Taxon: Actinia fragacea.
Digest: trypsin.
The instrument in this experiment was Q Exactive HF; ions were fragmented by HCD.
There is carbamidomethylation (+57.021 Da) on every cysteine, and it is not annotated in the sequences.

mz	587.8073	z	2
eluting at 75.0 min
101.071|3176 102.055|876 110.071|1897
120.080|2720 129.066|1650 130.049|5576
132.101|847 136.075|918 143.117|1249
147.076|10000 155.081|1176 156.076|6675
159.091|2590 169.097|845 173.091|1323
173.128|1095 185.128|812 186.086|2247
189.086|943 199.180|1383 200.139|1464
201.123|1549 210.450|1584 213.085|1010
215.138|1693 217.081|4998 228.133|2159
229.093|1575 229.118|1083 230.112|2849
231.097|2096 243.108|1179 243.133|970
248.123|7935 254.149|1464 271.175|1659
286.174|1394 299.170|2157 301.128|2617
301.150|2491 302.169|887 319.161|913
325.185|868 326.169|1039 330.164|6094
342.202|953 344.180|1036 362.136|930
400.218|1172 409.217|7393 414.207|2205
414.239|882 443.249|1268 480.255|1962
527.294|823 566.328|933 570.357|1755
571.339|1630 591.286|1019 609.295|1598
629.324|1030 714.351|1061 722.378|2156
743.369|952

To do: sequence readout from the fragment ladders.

Precursor m/z = 587.8073, charge = 2+, neutral mass = 1173.600 Da.

The y series is read from the C-terminus and starts from water plus a proton (19.018):
y1 147.076: +128.058 = Q
y2 248.123: +101.047 = T
y3 319.161: +71.038 = A
MH+ minus the last y ion: 855.45 = a gap, left open

The b series goes from the N-terminus, and its starting value is a proton (1.007):
b2 231.097: +230.090 = tentatively E + T, or M + V, order unknown
b3 330.164: +99.067 = V
b4 443.249: +113.085 = L/I
b5 629.324: +186.075 = W
b6 743.369: +114.045 = N

From b 743.369, y 319.161 and the neutral mass: 113.08 = L/I

Together the steps give {230.090}VLWNLATQ, with each open stretch written as its mass. Any L could be I.

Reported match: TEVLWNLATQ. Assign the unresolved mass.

230.090: TE, 230.090 by calculation
Its calculated mass is 1173.603 Da, and the precursor gives 1173.600.

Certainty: 0.99
Assignments: 101.071 [immonium Q], 102.055 [immonium E], 129.066 [y1-18], 130.049 [y1-17], 147.076 [y1], 159.091 [immonium W], 213.085 [b2-18], 230.112 [y2-18], 231.097 [b2], 248.123 [y2], 286.174 [internal LAT], 299.170 [internal NLA], 301.150 [y3-18], 302.169 [a3], 319.161 [y3], 330.164 [b3], 342.202 [internal EVL], 400.218 [internal NLAT], 414.239 [y4-18], 443.249 [b4], 527.294 [internal LWNL], 629.324 [b5], 714.351 [y6-18], 743.369 [b6]